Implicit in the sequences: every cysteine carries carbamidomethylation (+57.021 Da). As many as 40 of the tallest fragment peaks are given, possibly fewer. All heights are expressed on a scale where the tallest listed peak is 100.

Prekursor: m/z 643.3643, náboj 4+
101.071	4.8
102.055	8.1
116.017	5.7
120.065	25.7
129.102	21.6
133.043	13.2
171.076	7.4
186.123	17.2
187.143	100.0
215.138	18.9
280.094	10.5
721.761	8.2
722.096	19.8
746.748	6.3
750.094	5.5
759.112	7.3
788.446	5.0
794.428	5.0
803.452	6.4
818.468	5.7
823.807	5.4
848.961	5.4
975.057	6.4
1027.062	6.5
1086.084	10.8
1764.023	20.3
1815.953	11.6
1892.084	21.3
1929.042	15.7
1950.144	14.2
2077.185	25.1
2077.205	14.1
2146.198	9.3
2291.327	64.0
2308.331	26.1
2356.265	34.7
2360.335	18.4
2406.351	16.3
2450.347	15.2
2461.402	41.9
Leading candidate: TIGKEIIDLVLDRIRKLADQCT (highly likely)
Modified residues: only the fixed ones | Precursor error: +0.8 ppm | Backbone bonds with an ion: 9 of 21 | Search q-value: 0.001
Peaks accounted for:
- 120.065: y1
- 280.094: y2
- 794.428: y13^2
- 1815.953: y15
- 1929.042: y16
- 1086.084: y18^2
- 2356.265: y20
- 823.807: y21^3
- 215.138: b2
- 721.761: b19^3
- 2291.327: b20
- 102.055: y1-H2O
- 187.143: a2
- 186.123: int. GK
- 101.071: immonium Q
- 133.043: immonium C(cam)
- 722.096: b19^3 13C

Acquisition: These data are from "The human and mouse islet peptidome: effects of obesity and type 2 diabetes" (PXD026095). Organisms in this study: Homo sapiens and Mus musculus. Was there a digestion step? No, the peptides were measured without protease treatment. The instrument used was Q Exactive.